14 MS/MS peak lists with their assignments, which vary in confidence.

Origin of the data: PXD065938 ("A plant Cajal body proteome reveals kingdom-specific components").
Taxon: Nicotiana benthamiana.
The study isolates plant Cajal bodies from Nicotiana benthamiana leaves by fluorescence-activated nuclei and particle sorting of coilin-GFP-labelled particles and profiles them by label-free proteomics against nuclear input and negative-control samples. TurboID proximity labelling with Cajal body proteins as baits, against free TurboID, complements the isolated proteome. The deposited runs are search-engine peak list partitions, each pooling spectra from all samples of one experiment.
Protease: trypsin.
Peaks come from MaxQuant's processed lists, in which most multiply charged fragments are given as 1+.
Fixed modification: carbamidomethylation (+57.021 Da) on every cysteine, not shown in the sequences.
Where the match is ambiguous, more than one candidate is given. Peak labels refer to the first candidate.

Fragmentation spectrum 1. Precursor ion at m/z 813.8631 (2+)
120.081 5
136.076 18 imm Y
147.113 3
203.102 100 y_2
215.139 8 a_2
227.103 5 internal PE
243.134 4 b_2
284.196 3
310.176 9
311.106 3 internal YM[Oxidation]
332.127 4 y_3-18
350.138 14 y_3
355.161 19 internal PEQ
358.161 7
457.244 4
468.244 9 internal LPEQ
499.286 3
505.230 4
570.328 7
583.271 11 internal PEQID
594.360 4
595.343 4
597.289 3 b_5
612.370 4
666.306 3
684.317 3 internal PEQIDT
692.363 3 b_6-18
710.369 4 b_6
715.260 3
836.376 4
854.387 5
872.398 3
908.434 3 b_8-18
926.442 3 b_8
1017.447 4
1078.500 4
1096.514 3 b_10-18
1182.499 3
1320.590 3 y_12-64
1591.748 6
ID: ELPEQIDTSTYM[Oxidation]PS
P(correct): 90%
Order not fixed by the main ion series: E1-L2, P3-Q5, D7-T8, S9-Y11, P13-S14

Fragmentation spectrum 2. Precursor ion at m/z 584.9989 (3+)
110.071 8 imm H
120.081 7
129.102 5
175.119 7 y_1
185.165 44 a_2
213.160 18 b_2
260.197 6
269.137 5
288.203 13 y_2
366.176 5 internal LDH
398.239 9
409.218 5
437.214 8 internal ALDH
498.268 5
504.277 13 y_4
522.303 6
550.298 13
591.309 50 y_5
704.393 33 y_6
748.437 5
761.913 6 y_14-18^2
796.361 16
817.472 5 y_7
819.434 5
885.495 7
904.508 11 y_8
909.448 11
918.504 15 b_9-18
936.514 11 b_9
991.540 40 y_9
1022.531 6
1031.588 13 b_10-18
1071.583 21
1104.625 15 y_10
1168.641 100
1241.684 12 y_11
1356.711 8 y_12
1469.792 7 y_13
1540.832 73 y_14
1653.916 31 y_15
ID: VLALDHLSSILSSEIR
P(correct): 99%
Order not fixed by the main ion series: S13-E14

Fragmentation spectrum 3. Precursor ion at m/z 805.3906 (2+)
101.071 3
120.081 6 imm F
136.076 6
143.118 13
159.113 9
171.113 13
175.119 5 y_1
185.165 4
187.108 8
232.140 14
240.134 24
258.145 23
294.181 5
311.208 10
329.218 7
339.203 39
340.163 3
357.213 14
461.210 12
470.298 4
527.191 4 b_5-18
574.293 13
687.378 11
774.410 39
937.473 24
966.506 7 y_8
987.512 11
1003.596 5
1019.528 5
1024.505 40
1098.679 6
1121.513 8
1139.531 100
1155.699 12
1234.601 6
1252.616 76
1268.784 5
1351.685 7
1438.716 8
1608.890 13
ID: EGPNM[Oxidation]VEALM[Oxidation]FLAR
P(correct): 60%

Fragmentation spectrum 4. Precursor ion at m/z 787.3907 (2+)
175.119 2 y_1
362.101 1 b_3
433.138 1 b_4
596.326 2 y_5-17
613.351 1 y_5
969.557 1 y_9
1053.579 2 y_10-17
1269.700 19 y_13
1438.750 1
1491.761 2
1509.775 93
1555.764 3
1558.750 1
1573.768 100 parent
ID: [Acetyl]-M[Oxidation]DGAATGSVIPANRR
P(correct): 90%
Order not fixed by the main ion series: M1-D2, A5-T6, G7-I10, P11-R14

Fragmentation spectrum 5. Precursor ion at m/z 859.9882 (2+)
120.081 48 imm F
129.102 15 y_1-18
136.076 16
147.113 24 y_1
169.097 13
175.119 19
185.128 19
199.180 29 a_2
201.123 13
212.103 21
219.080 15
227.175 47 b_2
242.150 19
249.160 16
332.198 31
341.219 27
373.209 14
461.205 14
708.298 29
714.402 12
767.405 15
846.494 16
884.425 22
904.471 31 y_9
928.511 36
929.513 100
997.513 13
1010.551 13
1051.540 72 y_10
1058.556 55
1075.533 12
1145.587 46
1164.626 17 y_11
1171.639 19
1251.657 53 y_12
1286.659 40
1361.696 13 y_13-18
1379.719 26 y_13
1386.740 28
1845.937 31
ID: ILIQSIFSNTGGEIVK
P(correct): 90%
Order not fixed by the main ion series: S8-V15

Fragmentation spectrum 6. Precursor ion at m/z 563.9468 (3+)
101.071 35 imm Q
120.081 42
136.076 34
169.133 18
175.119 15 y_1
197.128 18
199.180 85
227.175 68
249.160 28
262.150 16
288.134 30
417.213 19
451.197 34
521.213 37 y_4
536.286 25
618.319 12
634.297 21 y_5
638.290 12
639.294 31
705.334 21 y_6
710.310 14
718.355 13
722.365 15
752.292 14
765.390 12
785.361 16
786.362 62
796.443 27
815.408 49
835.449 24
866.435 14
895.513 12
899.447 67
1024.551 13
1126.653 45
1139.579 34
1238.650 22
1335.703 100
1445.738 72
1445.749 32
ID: VGSEGGVALSQALGECR
P(correct): 90%
Order not fixed by the main ion series: V1-Q11, G14-C16

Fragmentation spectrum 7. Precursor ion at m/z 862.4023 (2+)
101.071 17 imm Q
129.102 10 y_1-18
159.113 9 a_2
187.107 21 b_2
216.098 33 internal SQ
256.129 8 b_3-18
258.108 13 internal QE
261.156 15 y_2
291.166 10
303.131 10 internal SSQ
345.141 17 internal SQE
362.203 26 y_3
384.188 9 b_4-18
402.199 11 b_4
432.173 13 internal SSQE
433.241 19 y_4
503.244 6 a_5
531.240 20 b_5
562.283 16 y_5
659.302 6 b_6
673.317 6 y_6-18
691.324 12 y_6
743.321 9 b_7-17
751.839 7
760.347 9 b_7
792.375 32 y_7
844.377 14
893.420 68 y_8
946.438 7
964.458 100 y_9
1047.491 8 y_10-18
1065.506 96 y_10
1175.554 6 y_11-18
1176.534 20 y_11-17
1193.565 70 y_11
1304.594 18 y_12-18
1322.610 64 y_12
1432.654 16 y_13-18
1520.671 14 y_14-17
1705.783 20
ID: VSSQEQTATTEEATNK
P(correct): 99%
Order not fixed by the main ion series: V1-S2, S3-Q4, N15-K16

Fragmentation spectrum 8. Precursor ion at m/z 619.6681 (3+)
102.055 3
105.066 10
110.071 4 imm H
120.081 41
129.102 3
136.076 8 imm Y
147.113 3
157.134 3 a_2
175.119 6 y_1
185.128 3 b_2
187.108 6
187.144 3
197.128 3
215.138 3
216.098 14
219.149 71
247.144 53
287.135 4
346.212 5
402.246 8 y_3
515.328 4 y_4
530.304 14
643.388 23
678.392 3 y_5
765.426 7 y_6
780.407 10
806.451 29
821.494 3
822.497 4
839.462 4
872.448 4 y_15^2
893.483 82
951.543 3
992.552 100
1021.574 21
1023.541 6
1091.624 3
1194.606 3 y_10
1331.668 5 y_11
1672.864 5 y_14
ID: IADLLHNTDVSYLNLR
P(correct): 90%
Order not fixed by the main ion series: D3-L5, N7-V10, N14-L15

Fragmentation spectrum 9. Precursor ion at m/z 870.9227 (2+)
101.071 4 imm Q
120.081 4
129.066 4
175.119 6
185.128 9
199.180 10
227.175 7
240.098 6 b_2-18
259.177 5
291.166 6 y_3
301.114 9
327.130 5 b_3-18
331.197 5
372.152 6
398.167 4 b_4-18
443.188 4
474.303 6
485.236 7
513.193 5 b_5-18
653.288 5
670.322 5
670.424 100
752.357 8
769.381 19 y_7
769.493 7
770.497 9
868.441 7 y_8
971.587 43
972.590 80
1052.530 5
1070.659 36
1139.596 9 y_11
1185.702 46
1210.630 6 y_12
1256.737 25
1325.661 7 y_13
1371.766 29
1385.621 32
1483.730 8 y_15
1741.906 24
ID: EQSADAGTLVDSYISGK
P(correct): 90%
Order not fixed by the main ion series: E1-Q2, S3-A4, G7-L9, D11-I14, S15-K17

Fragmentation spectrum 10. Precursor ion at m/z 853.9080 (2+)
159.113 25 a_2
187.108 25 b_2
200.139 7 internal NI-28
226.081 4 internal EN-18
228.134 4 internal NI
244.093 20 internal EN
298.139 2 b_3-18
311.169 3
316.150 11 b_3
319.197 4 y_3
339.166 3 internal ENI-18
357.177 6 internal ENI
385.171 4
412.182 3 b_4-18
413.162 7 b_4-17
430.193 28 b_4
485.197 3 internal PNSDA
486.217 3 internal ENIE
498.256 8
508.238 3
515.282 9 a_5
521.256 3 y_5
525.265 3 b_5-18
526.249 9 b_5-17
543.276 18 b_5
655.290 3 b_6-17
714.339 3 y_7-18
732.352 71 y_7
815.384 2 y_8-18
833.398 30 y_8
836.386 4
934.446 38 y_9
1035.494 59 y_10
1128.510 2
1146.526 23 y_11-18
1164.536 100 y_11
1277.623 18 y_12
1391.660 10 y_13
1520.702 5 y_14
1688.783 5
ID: SVENIETTTPNSDATK
P(correct): 99%
Order not fixed by the main ion series: S1-V2, P10-N11, S12-D13, A14-K16

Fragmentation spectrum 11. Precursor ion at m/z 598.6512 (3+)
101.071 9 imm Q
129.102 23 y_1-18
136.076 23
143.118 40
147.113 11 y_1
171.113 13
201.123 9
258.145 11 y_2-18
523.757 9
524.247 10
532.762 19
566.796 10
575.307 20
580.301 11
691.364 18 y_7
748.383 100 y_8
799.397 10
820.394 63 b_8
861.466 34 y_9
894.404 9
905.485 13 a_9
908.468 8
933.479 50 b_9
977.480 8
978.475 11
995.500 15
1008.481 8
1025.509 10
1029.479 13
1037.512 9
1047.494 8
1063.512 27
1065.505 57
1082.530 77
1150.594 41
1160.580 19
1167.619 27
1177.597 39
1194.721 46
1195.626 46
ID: IEHPASQGLIGGSSLAEK
P(correct): 90%
Order not fixed by the main ion series: I1-G8, G12-E17

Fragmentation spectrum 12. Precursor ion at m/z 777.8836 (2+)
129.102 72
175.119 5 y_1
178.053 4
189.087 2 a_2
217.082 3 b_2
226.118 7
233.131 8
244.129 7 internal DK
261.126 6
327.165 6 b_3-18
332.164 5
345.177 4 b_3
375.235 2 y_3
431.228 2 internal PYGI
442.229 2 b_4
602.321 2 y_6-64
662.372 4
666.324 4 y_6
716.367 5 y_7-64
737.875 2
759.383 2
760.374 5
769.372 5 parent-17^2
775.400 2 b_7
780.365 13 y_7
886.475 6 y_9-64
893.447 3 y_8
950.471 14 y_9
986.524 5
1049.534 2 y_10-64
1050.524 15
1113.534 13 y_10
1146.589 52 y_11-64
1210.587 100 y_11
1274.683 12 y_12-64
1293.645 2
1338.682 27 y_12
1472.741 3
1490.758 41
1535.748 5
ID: TDKPYGINGSM[Oxidation]SLR
P(correct): 99%
Order not fixed by the main ion series: T1-D2, G9-M11, S12-L13

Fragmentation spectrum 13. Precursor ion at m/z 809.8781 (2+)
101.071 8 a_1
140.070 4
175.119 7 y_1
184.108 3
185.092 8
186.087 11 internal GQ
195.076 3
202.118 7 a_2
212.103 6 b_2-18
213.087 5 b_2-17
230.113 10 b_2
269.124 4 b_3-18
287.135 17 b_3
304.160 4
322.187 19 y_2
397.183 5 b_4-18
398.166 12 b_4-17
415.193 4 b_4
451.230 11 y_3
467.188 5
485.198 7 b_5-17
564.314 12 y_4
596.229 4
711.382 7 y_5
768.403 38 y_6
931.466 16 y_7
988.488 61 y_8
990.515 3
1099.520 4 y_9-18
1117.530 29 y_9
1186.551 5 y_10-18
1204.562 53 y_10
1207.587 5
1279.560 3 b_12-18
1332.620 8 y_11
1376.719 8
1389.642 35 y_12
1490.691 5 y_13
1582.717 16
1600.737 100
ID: QTGQSEGYGFLEFR
P(correct): 99%
Order not fixed by the main ion series: none

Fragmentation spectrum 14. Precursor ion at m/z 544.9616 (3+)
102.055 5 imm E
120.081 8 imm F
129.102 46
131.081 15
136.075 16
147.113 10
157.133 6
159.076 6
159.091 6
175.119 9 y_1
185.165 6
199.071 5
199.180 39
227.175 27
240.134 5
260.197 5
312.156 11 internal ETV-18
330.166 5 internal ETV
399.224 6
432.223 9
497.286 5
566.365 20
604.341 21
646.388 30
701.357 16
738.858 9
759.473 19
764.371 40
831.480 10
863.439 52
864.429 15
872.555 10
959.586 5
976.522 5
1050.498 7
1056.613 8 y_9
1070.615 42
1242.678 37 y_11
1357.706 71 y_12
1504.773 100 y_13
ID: KFDGETVTEVVRPR
P(correct): 90%
Order not fixed by the main ion series: G4-E5, T6-P13